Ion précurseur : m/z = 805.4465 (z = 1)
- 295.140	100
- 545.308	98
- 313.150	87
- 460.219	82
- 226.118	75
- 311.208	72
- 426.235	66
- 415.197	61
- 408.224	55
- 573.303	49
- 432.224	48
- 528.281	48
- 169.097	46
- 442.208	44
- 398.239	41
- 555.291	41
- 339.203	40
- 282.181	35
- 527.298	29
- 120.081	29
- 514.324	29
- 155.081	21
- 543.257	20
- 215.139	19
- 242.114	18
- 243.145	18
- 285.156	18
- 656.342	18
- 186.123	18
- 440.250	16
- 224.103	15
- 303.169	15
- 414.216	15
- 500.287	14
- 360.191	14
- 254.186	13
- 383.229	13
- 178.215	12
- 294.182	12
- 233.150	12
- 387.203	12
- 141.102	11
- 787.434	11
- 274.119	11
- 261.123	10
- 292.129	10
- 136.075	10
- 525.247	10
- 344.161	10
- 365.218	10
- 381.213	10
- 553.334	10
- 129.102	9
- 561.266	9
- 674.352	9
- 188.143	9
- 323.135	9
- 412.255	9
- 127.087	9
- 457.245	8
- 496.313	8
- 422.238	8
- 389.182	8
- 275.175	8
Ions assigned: 233.150 = y2; 514.324 = y5; 292.129 = b3; 389.182 = b4; 460.219 = b5; 573.303 = b6; 674.352 = b7; 215.139 = y2-H2O; 496.313 = y5-H2O; 553.334 = y6-H2O; 442.208 = b5-H2O; 555.291 = b6-H2O; 656.342 = b7-H2O; 432.224 = a5; 545.308 = a6; 787.434 = prec-H2O; 224.103 = internal SGP-H2O; 226.118 = internal GPA; 242.114 = internal SGP; 282.181 = internal PAI; 313.150 = internal SGPA; 339.203 = internal GPAI; 383.229 = internal PAIT; 120.081 = Imm-F
Peptide: FSGPAITL - confident, 99%
Precursor mass error: +1.3 ppm; Bond coverage: 5 of 7; Protein match: Ubiquitin conjugation factor E4 B (UBE4B, O95155); Species: Homo sapiens; Measured neutral mass: 804.439 Da; Order not fixed by the main ion series: F1-G3

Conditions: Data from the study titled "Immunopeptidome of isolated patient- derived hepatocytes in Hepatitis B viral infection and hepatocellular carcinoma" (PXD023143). In terms of species, the sample is from Homo sapiens. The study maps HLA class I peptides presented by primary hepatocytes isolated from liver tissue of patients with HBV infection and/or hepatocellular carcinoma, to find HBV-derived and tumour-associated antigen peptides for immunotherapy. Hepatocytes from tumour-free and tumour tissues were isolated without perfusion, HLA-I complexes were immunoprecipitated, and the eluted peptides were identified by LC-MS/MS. Experimental condition: extract: HLA-I bound peptides (immunoprecipitation). Undigested sample; no protease applied. How were the spectra acquired? On Orbitrap Fusion Lumos, using HCD.